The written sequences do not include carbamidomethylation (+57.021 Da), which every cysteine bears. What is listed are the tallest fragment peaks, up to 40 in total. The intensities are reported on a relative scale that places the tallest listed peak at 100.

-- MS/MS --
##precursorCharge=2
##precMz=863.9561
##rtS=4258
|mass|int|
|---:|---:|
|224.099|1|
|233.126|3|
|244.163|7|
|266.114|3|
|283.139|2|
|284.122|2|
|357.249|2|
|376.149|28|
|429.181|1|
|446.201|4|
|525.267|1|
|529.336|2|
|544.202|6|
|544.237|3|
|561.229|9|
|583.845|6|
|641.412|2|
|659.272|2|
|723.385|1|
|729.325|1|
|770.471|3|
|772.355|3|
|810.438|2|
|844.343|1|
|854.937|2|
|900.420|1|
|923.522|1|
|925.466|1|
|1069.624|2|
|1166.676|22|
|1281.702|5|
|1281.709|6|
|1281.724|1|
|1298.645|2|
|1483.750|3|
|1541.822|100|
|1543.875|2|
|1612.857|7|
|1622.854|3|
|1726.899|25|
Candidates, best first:
* NAPYDPADIQLTAIPK	0.99
Monoisotopic mass: 1725.8938 Da
Mass error: +2.3 ppm
Explained intensity: 88%
Bonds covered: 12 of 15
Protein: TonB-dependent receptor, plug (Fjoh_3092, A5FFB9)
Position in protein: 281-296
Neutral mass: 1725.898 Da
Ions assigned: 1541.82 -> y(14) | 376.15 -> int. PYD | 1726.90 -> prec | 1166.68 -> y(11) | 561.23 -> b(5) | 244.16 -> y(2) | 1612.86 -> y(15) | 583.85 -> y(11)++ | 544.20 -> b(5)-NH3 | 1281.70 -> y(12) | 446.20 -> b(4) | 1483.75 -> b(14) | 770.47 -> y(7) | 544.24 -> int. PYDPA | 266.11 -> b(3)-NH3 | 529.34 -> y(5) | 283.14 -> b(3) | 1069.62 -> y(10) | 854.94 -> prec-H2O++ | 284.12 -> int. DPA | 357.25 -> y(3) | 729.33 -> b(7) | 429.18 -> b(4)-NH3 | 525.27 -> int. PADIQ | 844.34 -> b(8)

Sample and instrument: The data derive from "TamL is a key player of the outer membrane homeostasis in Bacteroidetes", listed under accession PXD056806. Organism(s): Flavobacterium johnsoniae. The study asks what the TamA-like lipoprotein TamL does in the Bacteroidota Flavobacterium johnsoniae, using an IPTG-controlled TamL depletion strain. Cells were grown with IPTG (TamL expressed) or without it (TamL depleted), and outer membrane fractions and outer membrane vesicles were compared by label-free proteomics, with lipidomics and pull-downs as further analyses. Experimental condition: medium: CYE medium. enzyme=trypsin. Data acquired on timsTOF Pro.